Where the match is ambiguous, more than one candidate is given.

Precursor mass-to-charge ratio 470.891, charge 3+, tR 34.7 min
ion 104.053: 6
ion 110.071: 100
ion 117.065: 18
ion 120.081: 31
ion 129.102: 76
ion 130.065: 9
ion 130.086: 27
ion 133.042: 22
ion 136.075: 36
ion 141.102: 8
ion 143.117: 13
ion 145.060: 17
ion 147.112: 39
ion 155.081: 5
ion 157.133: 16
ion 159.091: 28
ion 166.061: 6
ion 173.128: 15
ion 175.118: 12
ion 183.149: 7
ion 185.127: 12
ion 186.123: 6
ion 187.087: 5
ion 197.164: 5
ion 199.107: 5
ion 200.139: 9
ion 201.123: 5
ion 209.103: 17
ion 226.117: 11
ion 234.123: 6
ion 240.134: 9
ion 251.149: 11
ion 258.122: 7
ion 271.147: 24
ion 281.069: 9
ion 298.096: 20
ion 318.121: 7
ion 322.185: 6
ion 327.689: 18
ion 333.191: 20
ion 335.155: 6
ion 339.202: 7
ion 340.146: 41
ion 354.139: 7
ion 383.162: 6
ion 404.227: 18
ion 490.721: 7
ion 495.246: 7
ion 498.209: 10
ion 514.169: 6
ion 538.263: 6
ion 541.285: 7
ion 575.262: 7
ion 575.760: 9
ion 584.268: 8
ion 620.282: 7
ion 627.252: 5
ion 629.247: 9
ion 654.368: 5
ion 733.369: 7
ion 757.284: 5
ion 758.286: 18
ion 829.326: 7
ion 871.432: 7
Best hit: SGVC[Carbamidomethyl]HTDLHAWK
How sure: near certain, 99%
Formula: C61H91N19O18S
Monoisotopic mass: 1409.6510 Da
Matched intensity: 54%
Bond coverage: 7 of 11
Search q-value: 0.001
Measured neutral mass: 1409.651 Da
Peptide ends: one end was not made by the enzyme
Annotated peaks:
m/z 147.112: y1 +K
m/z 333.191: y2 +W
m/z 404.227: y3 +A
m/z 541.285: y4 +H
m/z 271.147: y4^2
m/z 654.368: y5 +L
m/z 327.689: y5^2
m/z 584.268: y9^2
m/z 145.060: b2 +SG
m/z 757.284: b7
m/z 129.102: y1-H2O
m/z 130.086: y1-NH3
m/z 495.246: y8-H2O^2
m/z 575.262: y9-H2O^2
m/z 575.760: y9-NH3^2
m/z 226.117: b3-H2O
m/z 117.065: a2
m/z 322.185: int LHA
m/z 354.139: int HTD
m/z 498.209: int VC[Carbamidomethyl]HT
m/z 514.169: int C[Carbamidomethyl]HTD
m/z 110.071: imm H
m/z 133.042: imm C(cam)
m/z 159.091: imm W

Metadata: The biological source of the sample is Saccharomycopsis capsularis. Recorded for this sample: strain: NRRL Y-17639; genotype: tRNA-Leu(CAG) deletion; material: cells; treatment: sporulation condition; medium: YM agar; time: 24 days at 25 °C. Protease for the digest: trypsin. Mass spectrometer: Q Exactive. Fragmentation method: HCD.